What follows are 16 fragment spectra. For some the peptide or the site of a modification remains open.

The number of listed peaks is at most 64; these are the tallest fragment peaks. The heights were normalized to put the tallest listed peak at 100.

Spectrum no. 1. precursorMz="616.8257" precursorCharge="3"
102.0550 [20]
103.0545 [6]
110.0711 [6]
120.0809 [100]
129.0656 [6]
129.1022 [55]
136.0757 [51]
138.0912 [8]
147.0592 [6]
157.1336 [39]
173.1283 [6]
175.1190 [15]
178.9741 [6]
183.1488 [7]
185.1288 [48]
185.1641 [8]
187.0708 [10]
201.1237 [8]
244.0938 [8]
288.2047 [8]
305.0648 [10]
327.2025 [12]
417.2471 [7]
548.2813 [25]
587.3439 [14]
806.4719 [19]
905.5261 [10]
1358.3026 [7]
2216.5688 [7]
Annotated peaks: none
Interpretation: none found

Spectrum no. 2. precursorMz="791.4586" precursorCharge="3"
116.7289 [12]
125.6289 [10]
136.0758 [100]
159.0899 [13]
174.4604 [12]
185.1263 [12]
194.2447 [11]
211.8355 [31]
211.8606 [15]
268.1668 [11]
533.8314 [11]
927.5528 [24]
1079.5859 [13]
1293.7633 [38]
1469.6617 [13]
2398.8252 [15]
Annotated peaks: 268.1668 = int. LPG; 927.5528 = y8; 1079.5859 = b9; 1293.7633 = y12
Interpretation: HKPDFIEVLPGIVPSLIQEIK
Posterior probability: 0.60

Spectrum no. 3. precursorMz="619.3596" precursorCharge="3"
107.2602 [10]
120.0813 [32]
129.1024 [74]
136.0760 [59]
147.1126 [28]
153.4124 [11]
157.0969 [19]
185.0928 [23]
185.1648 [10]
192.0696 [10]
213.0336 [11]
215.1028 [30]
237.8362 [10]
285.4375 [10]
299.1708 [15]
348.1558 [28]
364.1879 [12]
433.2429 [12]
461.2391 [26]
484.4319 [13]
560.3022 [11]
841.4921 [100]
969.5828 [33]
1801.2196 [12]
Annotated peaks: none
Interpretation: unknown

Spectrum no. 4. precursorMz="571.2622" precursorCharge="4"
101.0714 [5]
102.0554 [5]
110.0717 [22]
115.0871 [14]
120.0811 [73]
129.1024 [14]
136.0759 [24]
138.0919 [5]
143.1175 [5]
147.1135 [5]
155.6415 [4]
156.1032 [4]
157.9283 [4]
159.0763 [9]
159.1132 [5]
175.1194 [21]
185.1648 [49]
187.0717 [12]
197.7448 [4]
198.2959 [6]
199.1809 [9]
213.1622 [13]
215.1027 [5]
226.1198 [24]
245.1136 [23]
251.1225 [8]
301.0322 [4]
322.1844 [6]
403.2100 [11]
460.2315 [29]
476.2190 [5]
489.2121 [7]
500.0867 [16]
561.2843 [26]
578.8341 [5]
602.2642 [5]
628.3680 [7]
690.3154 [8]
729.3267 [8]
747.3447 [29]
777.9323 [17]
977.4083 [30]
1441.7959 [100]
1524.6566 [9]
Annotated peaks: 101.0714 = imm. Q; 102.0554 = imm. E; 110.0717 = imm. H; 120.0811 = imm. F; 136.0759 = imm. Y; 159.0763 = int. TG; 175.1194 = y1; 187.0717 = int. GE; 226.1198 = int. PQ; 251.1225 = a2; 403.2100 = y3; 460.2315 = y4; 489.2121 = b7(2+); 561.2843 = y5; 690.3154 = y6; 729.3267 = y7-H2O; 747.3447 = y7; 977.4083 = b7
Interpretation: FMHHYNFPQFSVGETGPMR
Posterior probability: 0.90

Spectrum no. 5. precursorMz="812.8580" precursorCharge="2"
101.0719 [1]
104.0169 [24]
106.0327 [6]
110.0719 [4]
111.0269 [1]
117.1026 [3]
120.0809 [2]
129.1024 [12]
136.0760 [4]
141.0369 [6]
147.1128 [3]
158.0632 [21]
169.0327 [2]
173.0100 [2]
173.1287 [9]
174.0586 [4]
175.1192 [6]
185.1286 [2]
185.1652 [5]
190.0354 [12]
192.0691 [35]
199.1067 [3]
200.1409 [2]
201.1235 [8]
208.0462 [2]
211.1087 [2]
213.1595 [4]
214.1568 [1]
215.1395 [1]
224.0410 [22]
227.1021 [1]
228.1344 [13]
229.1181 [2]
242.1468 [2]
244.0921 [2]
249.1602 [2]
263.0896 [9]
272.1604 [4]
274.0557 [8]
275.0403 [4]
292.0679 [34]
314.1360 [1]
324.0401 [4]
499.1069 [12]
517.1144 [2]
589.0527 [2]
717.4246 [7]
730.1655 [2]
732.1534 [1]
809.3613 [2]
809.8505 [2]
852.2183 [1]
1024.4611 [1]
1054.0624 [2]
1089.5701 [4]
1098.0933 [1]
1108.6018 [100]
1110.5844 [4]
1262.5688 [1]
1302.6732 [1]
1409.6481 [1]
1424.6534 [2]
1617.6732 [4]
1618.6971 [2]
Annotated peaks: none
Interpretation: unknown

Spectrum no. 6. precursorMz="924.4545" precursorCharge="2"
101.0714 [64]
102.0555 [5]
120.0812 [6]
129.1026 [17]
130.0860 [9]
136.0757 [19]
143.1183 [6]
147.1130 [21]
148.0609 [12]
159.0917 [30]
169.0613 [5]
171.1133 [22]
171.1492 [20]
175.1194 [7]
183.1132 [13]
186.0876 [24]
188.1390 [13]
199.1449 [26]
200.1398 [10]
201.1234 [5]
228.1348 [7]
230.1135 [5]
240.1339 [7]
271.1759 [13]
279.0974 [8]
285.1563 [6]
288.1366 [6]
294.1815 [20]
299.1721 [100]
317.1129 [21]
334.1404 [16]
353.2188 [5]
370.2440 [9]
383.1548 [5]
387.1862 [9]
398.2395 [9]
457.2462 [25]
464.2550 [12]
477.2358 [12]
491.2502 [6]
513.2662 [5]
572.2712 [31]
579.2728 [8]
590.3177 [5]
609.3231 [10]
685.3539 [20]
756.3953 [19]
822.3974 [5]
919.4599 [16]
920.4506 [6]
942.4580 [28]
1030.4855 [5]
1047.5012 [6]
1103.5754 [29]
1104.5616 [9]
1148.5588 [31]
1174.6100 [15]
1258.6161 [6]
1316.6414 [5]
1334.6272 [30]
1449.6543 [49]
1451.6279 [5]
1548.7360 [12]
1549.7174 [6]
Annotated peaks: none
Interpretation: unassigned

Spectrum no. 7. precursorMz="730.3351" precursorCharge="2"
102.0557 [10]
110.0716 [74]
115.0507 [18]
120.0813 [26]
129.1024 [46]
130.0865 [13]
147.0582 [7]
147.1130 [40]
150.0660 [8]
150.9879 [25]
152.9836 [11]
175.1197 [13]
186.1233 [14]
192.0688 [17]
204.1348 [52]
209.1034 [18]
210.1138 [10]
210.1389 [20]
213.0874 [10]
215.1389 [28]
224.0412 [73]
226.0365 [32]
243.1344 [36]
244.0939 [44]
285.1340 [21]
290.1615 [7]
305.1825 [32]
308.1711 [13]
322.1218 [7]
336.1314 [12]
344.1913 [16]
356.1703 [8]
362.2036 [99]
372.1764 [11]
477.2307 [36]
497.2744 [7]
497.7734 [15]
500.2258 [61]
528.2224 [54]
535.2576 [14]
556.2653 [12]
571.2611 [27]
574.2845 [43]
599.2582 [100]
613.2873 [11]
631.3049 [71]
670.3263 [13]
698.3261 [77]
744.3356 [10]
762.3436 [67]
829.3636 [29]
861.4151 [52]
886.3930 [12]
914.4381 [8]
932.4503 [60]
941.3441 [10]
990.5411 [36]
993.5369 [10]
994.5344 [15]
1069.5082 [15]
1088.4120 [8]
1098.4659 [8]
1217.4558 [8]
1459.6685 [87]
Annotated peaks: none
Interpretation: no confident match

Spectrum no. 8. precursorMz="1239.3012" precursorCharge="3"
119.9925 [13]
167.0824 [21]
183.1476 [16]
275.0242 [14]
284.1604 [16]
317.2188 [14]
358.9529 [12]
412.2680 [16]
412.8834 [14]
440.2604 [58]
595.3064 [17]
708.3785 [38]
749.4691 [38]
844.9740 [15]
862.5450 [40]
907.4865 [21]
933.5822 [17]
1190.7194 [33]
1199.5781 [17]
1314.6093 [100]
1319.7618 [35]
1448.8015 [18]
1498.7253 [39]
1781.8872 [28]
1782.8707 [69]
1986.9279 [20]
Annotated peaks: none
Interpretation: no confident match

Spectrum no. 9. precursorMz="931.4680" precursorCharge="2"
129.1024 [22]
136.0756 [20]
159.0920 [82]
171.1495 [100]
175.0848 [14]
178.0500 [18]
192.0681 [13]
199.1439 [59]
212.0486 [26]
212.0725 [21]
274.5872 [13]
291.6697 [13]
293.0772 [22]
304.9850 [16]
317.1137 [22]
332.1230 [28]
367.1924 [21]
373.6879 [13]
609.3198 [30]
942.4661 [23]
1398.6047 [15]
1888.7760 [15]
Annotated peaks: none
Interpretation: unidentified

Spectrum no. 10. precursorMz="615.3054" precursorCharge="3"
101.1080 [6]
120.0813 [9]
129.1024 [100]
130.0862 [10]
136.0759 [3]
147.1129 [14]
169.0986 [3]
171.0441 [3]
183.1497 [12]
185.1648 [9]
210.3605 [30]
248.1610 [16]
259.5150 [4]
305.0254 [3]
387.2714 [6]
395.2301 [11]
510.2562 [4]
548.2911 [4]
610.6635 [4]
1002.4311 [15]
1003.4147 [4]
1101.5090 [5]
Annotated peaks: none
Interpretation: not identified

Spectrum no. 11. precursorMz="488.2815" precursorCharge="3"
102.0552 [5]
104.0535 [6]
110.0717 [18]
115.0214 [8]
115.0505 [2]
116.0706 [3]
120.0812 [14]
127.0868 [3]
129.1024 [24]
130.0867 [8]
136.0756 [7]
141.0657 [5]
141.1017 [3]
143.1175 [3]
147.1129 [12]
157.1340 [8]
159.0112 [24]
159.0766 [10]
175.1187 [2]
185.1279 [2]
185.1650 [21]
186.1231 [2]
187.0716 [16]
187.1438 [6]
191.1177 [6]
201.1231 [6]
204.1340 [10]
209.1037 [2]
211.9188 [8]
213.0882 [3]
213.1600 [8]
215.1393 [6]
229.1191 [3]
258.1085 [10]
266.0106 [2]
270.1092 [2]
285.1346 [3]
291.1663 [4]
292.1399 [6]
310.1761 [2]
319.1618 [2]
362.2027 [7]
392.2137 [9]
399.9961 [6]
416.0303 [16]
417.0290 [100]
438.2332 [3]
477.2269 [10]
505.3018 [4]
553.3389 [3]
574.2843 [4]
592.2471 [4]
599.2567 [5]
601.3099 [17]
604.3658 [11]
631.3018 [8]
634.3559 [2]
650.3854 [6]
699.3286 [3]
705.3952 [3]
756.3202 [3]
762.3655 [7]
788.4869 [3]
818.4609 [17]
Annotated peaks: none
Interpretation: no peptide assigned

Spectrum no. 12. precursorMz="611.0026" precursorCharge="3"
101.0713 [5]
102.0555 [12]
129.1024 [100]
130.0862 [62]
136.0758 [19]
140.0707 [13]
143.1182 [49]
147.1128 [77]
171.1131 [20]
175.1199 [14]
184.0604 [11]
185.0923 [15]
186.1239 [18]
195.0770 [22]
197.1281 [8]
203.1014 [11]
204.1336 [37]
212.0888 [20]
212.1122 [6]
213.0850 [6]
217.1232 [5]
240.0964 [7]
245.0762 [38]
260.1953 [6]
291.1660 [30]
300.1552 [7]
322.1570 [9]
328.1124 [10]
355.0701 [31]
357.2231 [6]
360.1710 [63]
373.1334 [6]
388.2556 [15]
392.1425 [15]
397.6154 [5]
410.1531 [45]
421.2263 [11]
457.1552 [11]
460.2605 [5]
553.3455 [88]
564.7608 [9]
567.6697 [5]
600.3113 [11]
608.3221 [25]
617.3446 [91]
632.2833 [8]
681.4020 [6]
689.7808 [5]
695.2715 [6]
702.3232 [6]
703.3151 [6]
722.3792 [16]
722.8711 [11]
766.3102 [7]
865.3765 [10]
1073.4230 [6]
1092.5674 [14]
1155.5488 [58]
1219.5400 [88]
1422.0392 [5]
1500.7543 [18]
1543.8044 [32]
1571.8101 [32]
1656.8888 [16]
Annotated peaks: 101.0713 = imm. Q; 129.1024 = y1-H2O; 130.0862 = y1-NH3; 147.1128 = y1; 185.0923 = b2-H2O; 203.1014 = b2; 260.1953 = y2; 388.2556 = y3; 722.3792 = b14(2+); 1543.8044 = a15; 1571.8101 = b15
Interpretation: TTNGKGNIQDLTLSQLK
Posterior probability: 0.40

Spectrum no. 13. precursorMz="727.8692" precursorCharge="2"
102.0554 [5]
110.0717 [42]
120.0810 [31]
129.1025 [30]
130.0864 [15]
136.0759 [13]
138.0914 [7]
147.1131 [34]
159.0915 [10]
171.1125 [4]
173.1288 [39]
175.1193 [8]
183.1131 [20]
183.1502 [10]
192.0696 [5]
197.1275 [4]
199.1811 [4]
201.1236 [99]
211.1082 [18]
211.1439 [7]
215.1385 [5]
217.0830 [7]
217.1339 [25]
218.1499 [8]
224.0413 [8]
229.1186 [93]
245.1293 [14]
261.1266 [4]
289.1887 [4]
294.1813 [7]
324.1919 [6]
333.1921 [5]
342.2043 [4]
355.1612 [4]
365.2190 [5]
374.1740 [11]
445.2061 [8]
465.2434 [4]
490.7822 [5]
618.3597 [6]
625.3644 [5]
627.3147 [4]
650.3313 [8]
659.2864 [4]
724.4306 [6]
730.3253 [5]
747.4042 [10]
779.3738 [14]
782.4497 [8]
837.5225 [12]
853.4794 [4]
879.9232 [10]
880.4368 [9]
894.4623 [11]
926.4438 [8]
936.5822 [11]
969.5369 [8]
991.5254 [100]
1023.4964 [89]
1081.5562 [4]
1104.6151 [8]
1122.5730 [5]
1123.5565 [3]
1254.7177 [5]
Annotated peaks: none
Interpretation: no peptide assigned

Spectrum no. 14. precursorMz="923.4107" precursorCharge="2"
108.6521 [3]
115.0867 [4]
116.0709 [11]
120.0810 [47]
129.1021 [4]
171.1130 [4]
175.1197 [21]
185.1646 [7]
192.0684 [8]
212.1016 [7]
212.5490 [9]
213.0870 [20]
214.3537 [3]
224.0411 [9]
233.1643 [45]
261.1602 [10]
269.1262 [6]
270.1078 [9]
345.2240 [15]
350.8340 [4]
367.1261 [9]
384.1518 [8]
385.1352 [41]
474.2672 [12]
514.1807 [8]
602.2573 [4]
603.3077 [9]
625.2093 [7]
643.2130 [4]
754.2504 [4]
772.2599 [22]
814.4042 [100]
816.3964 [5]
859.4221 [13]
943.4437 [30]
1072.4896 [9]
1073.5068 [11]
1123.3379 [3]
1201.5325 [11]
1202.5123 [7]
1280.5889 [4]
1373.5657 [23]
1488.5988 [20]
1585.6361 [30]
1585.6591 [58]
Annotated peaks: none
Interpretation: not identified

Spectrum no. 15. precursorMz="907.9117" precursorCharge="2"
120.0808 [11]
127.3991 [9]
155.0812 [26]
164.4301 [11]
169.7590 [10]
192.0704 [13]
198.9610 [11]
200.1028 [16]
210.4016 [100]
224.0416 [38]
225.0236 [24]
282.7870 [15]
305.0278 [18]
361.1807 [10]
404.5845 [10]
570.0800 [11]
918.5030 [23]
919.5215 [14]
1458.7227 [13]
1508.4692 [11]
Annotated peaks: 120.0808 = imm. F; 361.1807 = y3
Interpretation: EESYFFRM[Oxidation]GKYADR
Posterior probability: 0.45

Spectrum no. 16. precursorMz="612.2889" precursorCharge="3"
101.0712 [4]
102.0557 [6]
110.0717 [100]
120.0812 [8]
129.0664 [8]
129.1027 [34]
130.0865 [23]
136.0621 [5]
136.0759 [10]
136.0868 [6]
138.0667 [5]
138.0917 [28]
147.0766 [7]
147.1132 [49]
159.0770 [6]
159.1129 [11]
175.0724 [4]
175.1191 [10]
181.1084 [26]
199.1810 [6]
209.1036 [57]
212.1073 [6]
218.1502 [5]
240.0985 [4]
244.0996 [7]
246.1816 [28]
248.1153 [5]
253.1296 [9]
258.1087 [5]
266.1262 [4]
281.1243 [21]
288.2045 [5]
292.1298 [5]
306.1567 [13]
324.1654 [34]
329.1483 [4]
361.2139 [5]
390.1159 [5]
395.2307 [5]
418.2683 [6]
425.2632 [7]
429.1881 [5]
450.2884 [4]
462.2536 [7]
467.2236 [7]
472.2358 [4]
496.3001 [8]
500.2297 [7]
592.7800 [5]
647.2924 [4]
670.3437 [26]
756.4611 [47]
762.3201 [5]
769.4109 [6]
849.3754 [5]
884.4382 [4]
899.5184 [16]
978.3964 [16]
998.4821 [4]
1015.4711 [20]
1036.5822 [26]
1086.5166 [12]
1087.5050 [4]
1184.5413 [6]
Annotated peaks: none
Interpretation: unknown

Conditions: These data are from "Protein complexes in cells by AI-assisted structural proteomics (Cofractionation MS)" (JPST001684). Species: Bacillus subtilis subsp. subtilis str. 168. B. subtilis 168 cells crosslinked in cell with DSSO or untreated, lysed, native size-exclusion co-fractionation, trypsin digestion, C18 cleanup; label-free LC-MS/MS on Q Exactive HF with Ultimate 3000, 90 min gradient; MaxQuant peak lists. The enzyme used for digestion was trypsin.